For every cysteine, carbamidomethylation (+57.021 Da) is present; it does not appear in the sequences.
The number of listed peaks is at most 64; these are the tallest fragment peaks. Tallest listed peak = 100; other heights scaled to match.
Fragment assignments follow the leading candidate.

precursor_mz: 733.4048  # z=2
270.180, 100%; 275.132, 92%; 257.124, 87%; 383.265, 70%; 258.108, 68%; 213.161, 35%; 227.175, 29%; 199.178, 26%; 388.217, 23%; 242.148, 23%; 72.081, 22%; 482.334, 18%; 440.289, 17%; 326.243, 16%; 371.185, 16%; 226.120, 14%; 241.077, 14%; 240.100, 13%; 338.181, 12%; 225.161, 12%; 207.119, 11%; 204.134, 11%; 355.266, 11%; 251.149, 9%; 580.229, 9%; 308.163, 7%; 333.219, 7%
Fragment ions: 275.132: y2 +QQ | 388.217: y3 +L | 270.180: b3 +GLV | 383.265: b4 +L | 482.334: b5 +V | 257.124: y2-18 | 258.108: y2-17 | 355.266: a4 | 213.161: internal LV | 242.148: internal LQ | 326.243: internal LVL | 72.081: immonium V
Likeliest peptide: GLVLVAFSQYLQQ (90%)
Modifications: none
Error: -1.8 ppm
Intensity explained: 73%
Bond coverage: 5 of 12
Precursor neutral mass: 1464.795 Da
Specificity: one end was not made by the enzyme

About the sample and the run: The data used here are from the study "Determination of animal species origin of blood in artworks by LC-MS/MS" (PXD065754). The sample: extract: tryptic peptide digest. Protein digestion was performed with trypsin. Instrument used: timsTOF HT.